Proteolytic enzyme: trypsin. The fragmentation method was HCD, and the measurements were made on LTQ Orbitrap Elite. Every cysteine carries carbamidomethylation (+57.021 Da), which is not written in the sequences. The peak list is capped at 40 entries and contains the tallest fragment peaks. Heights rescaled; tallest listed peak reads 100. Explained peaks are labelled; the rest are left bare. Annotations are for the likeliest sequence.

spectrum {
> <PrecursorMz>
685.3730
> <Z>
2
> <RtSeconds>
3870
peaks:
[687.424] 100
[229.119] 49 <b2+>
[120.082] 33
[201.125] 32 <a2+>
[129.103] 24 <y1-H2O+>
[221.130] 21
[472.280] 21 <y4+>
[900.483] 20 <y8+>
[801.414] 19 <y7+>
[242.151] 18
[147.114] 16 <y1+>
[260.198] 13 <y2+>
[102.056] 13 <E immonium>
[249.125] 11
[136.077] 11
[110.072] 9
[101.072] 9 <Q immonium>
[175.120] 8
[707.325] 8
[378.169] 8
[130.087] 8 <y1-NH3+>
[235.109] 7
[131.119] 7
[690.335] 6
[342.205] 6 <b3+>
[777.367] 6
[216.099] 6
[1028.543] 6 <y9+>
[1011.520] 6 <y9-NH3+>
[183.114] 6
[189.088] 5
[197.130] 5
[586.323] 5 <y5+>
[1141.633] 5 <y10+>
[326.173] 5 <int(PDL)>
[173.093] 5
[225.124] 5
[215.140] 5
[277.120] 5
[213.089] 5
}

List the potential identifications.
VELQVNTNPDLK - almost certain

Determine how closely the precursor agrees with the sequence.
That is an error of +4.8 ppm, since the calculated m/z is 685.3697.

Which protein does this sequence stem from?
Sam51p (SAM51, A0A1D8PN01), residues 2 to 13.